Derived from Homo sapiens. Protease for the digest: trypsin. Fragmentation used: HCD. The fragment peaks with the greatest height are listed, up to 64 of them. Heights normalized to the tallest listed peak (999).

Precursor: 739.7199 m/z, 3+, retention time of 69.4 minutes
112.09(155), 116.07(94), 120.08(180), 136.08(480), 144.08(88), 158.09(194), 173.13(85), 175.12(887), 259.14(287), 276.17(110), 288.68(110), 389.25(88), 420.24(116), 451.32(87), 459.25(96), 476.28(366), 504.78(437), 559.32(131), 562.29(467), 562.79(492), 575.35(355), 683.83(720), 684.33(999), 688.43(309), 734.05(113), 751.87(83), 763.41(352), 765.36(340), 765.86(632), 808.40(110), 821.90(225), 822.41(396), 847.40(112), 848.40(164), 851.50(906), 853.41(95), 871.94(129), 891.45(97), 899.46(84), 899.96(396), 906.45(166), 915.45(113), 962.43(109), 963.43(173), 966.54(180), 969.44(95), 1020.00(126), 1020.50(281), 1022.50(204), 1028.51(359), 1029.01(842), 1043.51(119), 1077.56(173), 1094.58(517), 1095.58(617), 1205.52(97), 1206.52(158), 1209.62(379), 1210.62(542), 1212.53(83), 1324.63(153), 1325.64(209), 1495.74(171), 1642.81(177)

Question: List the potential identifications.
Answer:
1. [TMTpro]-DRFGIDDQDYLVSLTR [0.99]

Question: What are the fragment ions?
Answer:
* 175.12 = y(1)
* 276.17 = y(2)
* 389.25 = y(3)
* 476.28 = y(4)
* 575.35 = y(5)
* 688.43 = y(6)
* 851.50 = y(7)
* 1094.58 = y(9)
* 1209.62 = y(10)
* 1324.63 = y(11)
* 899.46 = y(15)++
* 420.24 = b(1)
* 288.68 = b(2)++
* 504.78 = b(6)++
* 562.29 = b(7)++
* 683.83 = b(9)++
* 765.36 = b(10)++
* 1642.81 = b(11)
* 821.90 = b(11)++
* 158.09 = y(1)-NH3
* 259.14 = y(2)-NH3
* 459.25 = y(4)-NH3
* 1077.56 = y(9)-NH3
* 559.32 = b(2)-NH3
* 763.41 = b(4)-NH3
* 734.05 = p-NH3+++
* 112.09 = Imm-R-NH3
* 120.08 = Imm-F
* 136.08 = Imm-Y
* 562.79 = b(7)++ M+1
* 684.33 = b(9)++ M+1
* 822.41 = b(11)++ M+1
* 1095.58 = y(9) M+1
* 1210.62 = y(10) M+1
* 1325.64 = y(11) M+1

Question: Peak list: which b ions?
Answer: b1, b2, b6, b7, b9, b10 and b11.

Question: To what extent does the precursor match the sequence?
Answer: The mass error is -0.9 ppm, as the calculated m/z is 739.7205.